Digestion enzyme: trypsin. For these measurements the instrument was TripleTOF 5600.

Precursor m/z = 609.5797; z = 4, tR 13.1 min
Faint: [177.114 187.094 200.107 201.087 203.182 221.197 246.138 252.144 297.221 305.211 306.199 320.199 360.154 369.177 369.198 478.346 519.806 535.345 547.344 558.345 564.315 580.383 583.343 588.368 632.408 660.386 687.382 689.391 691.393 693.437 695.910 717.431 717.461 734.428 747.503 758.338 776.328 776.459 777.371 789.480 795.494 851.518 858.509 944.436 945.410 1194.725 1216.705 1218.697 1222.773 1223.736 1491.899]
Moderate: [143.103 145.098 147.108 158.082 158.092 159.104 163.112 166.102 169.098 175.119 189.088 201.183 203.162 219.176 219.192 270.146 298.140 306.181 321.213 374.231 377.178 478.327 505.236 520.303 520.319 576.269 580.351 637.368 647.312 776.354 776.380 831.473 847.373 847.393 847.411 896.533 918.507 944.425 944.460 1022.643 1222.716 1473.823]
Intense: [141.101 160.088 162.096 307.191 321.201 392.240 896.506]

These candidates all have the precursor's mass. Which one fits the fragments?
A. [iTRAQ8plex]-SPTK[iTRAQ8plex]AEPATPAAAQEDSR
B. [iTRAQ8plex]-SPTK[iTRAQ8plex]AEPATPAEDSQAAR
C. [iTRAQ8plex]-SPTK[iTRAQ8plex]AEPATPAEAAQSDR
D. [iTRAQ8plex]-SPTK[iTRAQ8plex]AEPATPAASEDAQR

Candidate C: [iTRAQ8plex]-SPTK[iTRAQ8plex]AEPATPAEAAQSDR.

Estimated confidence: 99%
Assignments: 158.09: y1-NH3 | 175.12: y1 | 305.21: whole tag | 360.15: y3-NH3 | 377.18: y3 | 392.24: b1 | 505.24: y4 | 547.34: b5++ | 576.27: y5 | 647.31: y6 | 660.39: b7++ | 695.91: b8++ | 758.34: y7-H2O | 776.35: y7 | 847.39: y8 | 944.44: y9 | 1022.64: b4 | 1194.73: a6 | 1222.72: b6 | 1473.82: b9-H2O